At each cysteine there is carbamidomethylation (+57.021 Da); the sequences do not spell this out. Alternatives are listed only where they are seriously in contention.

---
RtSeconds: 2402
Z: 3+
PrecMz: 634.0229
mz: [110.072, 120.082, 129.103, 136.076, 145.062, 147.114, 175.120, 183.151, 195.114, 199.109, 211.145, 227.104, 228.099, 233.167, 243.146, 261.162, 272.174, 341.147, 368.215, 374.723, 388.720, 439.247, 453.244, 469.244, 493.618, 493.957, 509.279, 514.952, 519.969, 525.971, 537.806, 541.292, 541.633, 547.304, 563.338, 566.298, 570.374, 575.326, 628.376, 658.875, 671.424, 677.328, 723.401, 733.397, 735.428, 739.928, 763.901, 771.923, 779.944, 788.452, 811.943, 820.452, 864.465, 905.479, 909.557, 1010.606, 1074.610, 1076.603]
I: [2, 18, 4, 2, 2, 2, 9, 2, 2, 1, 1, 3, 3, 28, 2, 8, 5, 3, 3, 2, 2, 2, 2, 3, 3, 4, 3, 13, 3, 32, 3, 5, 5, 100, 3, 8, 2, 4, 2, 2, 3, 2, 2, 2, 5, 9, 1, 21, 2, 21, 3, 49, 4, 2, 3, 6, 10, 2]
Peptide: FLPPENKPLETAM(ox)LKR
Match confidence: almost certain, 99%
Modifications: oxidation on M13 | Elemental formula: C86H142N22O24S | Share of listed intensity explained: 77% | Bond coverage: 9 of 15 | From protein: Breast cancer anti-estrogen resistance protein 3 (BCAR3, O75815) | Order taken from the database: F1-L2, N6-K7, P8-L9, T11-A12, M13-K15
Ions assigned: y1 +R = 175.12, y4 +M(ox)LK = 563.34, y6 +TA = 735.43, y6^2+ = 368.22, y7 +E = 864.47, y9 +PL = 1074.61, y9^2+ = 537.81, y11^2+ +NK = 658.88, y12^2+ +E = 723.40, y13^2+ +P = 771.92, y13^3+ = 514.95, y14^2+ +P = 820.45, y14^3+ = 547.30, b2 +FL = 261.16, y5-CH4SO = 570.37, y6-CH4SO = 671.42, y9-CH4SO = 1010.61, y13-CH4SO^2+ = 739.93, y14-CH4SO^2+ = 788.45, y14-NH3^2+ = 811.94, b5-H2O = 566.30, a2 = 233.17, internal LP-CO = 183.15, internal PP = 195.11, internal PE-CO = 199.11, internal LP = 211.15, internal PE = 227.10, internal NK = 243.15, internal PEN = 341.15, internal PENK = 469.24, immonium F = 120.08

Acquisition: The sample originates from Homo sapiens. Proteolysis was carried out with trypsin. Fragmentation = HCD.